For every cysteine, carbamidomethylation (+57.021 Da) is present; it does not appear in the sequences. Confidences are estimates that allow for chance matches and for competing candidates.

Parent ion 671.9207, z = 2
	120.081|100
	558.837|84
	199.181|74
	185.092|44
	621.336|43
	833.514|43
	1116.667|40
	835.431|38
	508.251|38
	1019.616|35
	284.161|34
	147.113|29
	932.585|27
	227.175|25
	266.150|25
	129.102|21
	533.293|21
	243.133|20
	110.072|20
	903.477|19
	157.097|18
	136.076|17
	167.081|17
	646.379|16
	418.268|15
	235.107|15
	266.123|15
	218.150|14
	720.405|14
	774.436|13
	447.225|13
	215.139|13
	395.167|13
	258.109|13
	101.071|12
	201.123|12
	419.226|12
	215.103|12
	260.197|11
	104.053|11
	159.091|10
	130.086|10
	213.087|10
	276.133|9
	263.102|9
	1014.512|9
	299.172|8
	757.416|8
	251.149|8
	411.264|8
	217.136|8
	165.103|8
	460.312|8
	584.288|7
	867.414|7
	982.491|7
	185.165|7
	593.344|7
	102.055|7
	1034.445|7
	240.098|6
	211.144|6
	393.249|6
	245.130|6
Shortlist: {"IIPSVYPISIIK": 0.99}
Mods: none
Explained intensity: 41%
Backbone bonds with an ion: 7 of 11
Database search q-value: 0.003
From protein: long-chain-fatty-acid--CoA ligase (PSYICH_LOCUS8477, A0A9P0D1U8)
Protein positions: 470-481
Observed mass: 1341.827 Da
Fragment assignments: y1-H2O 129.102 | y1-NH3 130.086 | imm Y 136.076 | y1 147.113 | a2 199.181 | b2 227.175 | y2 260.197 | int(PSV-H2O) 266.150 | int(PSV) 284.161 | b4-H2O 393.249 | b4 411.264 | int(PSVY) 447.225 | y4 460.312 | y10++ 558.837 | y7 833.514 | y8 932.585 | y9 1019.616 | y10 1116.667
Likely co-fragmented peptide: HQEIIVDFQEQIDSLAK (3+, m/z 671.68): y2 218.150 | b2 266.123 | b3 395.167 | y4 418.268 | b4 508.251 | y5 533.293 | b5 621.336 | y6 646.379 | b6 720.405 | y7 774.436 | b7 835.431 | y8 903.477

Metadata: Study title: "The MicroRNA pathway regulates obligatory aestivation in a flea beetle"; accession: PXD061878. The sample comes from Psylliodes chrysocephalus. Digestion enzyme: trypsin. Setup: Q Exactive, HCD.